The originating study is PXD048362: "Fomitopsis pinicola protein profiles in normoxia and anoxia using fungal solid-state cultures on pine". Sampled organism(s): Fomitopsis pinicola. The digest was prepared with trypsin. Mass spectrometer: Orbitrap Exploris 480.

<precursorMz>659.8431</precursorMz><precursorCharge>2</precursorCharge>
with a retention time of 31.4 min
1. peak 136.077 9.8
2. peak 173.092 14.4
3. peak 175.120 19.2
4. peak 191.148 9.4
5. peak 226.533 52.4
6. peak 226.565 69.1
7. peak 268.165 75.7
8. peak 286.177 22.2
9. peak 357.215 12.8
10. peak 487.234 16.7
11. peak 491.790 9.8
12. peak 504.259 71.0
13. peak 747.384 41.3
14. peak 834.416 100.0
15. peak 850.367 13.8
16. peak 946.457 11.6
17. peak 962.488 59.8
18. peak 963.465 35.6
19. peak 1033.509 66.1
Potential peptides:
* ATIAQSSGVPMTR	secure, 99%
Modified residues: none; Chemical formula: C54H95N17O19S; Theoretical neutral mass: 1317.6711 Da; Precursor mass error: +0.4 ppm; Share of listed intensity explained: 70%; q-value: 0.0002; Protein: Plasma membrane ATPase (FOMPIDRAFT_1025507, S8FCA1); Observed mass: 1317.672 Da
Explained peaks: 175.120 = y1, 504.259 = y4, 747.384 = y7, 834.416 = y8, 962.488 = y9, 1033.509 = y10, 173.092 = b2, 286.177 = b3, 357.215 = b4, 487.234 = y4-NH3, 268.165 = b3-H2O